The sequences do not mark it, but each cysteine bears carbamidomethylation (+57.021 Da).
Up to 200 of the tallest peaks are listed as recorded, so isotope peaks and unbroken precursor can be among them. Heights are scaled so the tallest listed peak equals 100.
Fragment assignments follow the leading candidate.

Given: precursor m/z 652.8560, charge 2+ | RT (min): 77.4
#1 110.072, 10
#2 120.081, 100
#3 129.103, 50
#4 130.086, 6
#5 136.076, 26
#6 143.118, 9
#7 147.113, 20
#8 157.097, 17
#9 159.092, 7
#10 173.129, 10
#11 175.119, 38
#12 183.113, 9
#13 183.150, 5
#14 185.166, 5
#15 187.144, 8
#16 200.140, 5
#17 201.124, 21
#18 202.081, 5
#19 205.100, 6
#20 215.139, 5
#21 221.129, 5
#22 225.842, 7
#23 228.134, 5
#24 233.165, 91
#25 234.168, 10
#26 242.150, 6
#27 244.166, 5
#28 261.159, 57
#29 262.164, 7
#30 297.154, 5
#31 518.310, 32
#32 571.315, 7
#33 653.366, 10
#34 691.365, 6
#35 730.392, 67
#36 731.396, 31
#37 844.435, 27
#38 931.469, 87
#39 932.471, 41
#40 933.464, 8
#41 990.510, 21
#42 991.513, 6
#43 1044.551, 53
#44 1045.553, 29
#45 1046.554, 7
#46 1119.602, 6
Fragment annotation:
* 120.081 = Imm-F
* 173.129 = int IS-28
* 175.119 = y1
* 183.113 = int IS-18
* 201.124 = int IS
* 202.081 = int SN
* 233.165 = a2
* 234.168 = a2 M+1
* 261.159 = b2
* 262.164 = b2 M+1
* 518.310 = y4
* 730.392 = y6
* 731.396 = y6 M+1
* 844.435 = y7
* 931.469 = y8
* 932.471 = y8 M+1
* 1044.551 = y9
* 1045.553 = y9 M+1
* 1046.554 = y9 M+2
What it could be:
#1 LFISNPDLVMR (confidence 99%)
Backbone bonds with an ion: 6 of 10
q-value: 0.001
From protein: 12-oxophytodienoate reductase 3 (OPR3, Q9FEW9)
Protein positions: 344-354
Protein's organism: Solanum lycopersicum

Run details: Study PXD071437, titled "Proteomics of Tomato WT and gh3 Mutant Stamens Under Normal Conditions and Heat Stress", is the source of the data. This one is from Solanum lycopersicum. Proteomes of tomato Micro-Tom wild type and gh3 mutant stamens are compared. Stamens from 10 mm buds were sampled under normal conditions and after 5 days of heat stress. The design tests genotype and heat effects. Peptides were generated by digestion with trypsin. Acquired on Q Exactive.